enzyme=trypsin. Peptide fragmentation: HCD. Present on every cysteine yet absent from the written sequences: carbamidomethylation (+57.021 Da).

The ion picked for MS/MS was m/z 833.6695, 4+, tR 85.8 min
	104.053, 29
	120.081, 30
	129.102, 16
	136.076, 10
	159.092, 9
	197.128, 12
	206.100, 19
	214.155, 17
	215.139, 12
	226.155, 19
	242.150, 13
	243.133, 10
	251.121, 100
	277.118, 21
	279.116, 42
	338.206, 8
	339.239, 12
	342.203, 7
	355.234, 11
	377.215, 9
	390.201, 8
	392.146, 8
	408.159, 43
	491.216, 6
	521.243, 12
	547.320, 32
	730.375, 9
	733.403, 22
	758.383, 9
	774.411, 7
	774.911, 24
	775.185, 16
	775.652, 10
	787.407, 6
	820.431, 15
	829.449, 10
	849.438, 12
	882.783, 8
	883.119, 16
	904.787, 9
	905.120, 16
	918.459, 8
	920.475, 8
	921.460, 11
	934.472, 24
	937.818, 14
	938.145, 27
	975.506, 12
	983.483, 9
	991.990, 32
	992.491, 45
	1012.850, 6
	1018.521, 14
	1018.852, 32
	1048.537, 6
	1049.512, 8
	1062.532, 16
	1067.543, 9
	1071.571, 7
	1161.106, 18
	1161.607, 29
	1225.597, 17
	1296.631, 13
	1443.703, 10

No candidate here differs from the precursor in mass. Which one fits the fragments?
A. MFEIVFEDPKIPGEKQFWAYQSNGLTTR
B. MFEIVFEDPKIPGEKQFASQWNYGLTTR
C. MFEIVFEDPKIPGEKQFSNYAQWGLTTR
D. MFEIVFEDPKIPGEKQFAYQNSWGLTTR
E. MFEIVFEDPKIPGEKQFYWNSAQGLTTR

D = MFEIVFEDPKIPGEKQFAYQNSWGLTTR. b and y ions matched to peaks: 16 for A, 17 for B, 17 for C, 21 for D and 16 for E.

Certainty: confident, 99%
Ion assignments:
251.12 → a(2)
992.49 → y(17)++ 13C
408.16 → b(3)
279.12 → b(2)
547.32 → y(5)
991.99 → y(17)++
120.08 → immonium F
104.05 → immonium M
1161.61 → y(20)++ 13C
938.15 → y(24)+++ 13C
934.47 → y(8)
733.40 → y(6)
277.12 → int FE
226.16 → int PK
1161.11 → y(20)++
1225.60 → y(10)
905.12 → y(23)+++ 13C
1062.53 → y(9)
820.43 → y(7)
1018.52 → b(17)++
937.82 → y(24)+++
1296.63 → y(11)
339.24 → int PKI
215.14 → int LT
197.13 → int LT-H2O
521.24 → b(4)
975.51 → y(25)+++
243.13 → int EI
1443.70 → y(12)
136.08 → immonium Y
1067.54 → y(27)+++
904.79 → y(23)+++
159.09 → immonium W
983.48 → y(17)-NH3++
377.22 → y(3)
390.20 → int FEI
392.15 → int FED
342.20 → int EIV
774.41 → y(20)+++
491.22 → int VFED
1048.54 → y(18)++